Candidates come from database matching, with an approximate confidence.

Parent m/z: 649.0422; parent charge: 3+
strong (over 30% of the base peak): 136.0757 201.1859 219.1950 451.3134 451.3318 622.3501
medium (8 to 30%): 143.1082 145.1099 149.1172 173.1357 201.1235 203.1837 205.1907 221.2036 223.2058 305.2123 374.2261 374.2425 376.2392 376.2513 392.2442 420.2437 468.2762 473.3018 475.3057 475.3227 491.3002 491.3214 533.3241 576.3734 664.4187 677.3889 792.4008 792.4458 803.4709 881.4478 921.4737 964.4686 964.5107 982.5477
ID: [iTRAQ8plex]-SVMSTATVTVNVK[iTRAQ8plex] [0.90]
Modifications: an iTRAQ 8-plex tag on the N-terminus and an iTRAQ 8-plex tag on K13; Formula: C70[13C]14H149N21[15N]2O26S; Theoretical neutral mass: 1944.1175 Da; Explained intensity: 30%; Bond coverage: 5 of 12; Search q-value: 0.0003; Organism: Felis catus; Observed mass: 1944.105 Da
Peak labels:
y1 +K[iTRAQ8plex]: 451.31
y3 +NV: 664.42
b1 +[iTRAQ8plex]-S: 392.24
b2 +V: 491.32
b3 +M: 622.35
b2-H2O: 473.30
b7-H2O: 964.51
intact tag: 305.21

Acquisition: Taxon: Felis catus. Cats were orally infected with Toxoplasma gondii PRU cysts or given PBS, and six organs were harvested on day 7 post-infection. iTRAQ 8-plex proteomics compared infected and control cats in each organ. Conditions of this sample: time: 7 days post-infection. Digestion: trypsin. The spectra were recorded on TripleTOF 5600.